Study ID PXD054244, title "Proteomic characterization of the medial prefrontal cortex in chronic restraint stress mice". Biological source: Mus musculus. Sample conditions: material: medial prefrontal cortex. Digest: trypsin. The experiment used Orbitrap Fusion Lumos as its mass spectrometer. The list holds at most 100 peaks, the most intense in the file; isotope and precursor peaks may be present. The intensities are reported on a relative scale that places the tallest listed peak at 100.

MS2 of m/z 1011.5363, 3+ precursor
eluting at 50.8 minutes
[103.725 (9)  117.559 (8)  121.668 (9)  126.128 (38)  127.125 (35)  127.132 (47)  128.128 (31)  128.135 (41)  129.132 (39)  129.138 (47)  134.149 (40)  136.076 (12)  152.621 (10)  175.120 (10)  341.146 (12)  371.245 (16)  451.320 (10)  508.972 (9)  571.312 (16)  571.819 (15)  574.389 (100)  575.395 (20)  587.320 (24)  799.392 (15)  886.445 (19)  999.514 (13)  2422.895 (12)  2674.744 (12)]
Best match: [TMTpro]-AVVPQDSSAYLVEEIQLSPDSEPVR
Match probability: 0.90
PTMs: a TMTpro tag on the N-terminus; Calculated mass: 3031.5675 Da; Mass error: +6.5 ppm; Bonds covered: 7 of 24; Source protein: Semaphorin-4A (Sema4a, Q62178); Order taken from the database: A1-V3, P4-Q16, P19-D20, S21-E22, P23-V24
Matched peaks: y1 (175.120), y3 (371.245), y5 (587.320), y7 (799.392), y8 (886.445), y9 (999.514), b3 (574.389), internal-PQD (341.146), imm. Y (136.076), reporter ion (126.128), reporter ion (127.125), reporter ion (127.132), reporter ion (128.128), reporter ion (128.135), reporter ion (129.132), reporter ion (129.138), reporter ion (134.149), b3 isotope (575.395)